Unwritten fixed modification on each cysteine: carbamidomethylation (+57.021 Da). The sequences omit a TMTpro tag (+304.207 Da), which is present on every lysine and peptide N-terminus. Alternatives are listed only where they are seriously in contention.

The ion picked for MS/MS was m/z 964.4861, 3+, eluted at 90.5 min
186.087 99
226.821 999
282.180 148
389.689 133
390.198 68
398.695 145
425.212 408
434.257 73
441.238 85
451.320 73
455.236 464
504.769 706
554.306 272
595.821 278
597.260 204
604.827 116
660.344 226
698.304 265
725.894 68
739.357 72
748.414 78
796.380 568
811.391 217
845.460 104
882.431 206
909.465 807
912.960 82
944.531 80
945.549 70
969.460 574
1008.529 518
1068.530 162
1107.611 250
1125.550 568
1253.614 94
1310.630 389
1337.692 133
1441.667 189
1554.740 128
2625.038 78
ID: EM[+15.9949]GTGLVVTELMGQGVSAITGDYSR (very strong)
Molecular formula: C116[13C]7H204N30[15N]2O43S2 | Monoisotopic mass: 2890.4377 Da | Mass error: -0.4 ppm | Share of listed intensity explained: 59% | Backbone bonds with an ion: 18 of 24 | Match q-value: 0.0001 | Observed mass: 2890.436 Da | Stretches of unproven order: M2-T4, T9-E10, G21-D22, Y23-R25
Fragment assignments:
GQ internal: 186.087
y3: 425.212
b1: 434.257
y5: 597.260
y6: 698.304
b4: 739.357
b5: 796.380
y7: 811.391
y8: 882.431
b6: 909.465
b7-CH4SO: 944.531
y9: 969.460
b7: 1008.529
y10: 1068.530
b8: 1107.611
y11: 1125.550
y12: 1253.614
y13: 1310.630
b10: 1337.692
y14: 1441.667
y15: 1554.740

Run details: Peptides were produced with trypsin as the protease. Which instrument? Orbitrap Fusion Lumos.